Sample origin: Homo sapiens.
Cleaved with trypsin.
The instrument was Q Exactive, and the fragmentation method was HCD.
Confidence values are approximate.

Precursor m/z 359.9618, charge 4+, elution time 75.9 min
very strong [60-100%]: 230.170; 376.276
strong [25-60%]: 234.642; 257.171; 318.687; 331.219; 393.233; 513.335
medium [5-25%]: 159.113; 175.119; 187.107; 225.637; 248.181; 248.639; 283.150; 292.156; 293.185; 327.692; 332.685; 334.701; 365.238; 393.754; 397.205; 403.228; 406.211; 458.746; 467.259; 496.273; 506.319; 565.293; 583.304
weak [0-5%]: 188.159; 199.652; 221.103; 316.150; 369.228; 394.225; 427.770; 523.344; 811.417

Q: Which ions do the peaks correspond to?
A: y1 +K[+229.1629] at 376.28, y2 +H at 513.34, y2^2 at 257.17, y5^2 +VEL at 427.77, b2 +[+229.1629]-EH at 496.27, b2^2 at 248.64, b3 +S at 583.30, b3^2 at 292.16, b5 +VE at 811.42, b5^2 at 406.21, y4-18^2 at 369.23, b3-18 at 565.29, b3-18^2 at 283.15, b4-18^2 at 332.69, b5-18^2 at 397.21, a1 at 331.22, internal SVE at 316.15, cleaved tag at 230.17

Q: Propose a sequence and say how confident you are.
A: [+229.1629]-EHSVELHK[+229.1629] 0.99

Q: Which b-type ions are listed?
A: b2, b3 and b5.

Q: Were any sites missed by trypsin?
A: None present.

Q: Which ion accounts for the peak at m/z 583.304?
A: The peak at m/z 583.304 belongs to b3, i.e. the first 3 residues (EHS), charge 1+.

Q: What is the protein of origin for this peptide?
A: Interleukin-33 (IL33, O95760), residues 200 to 207.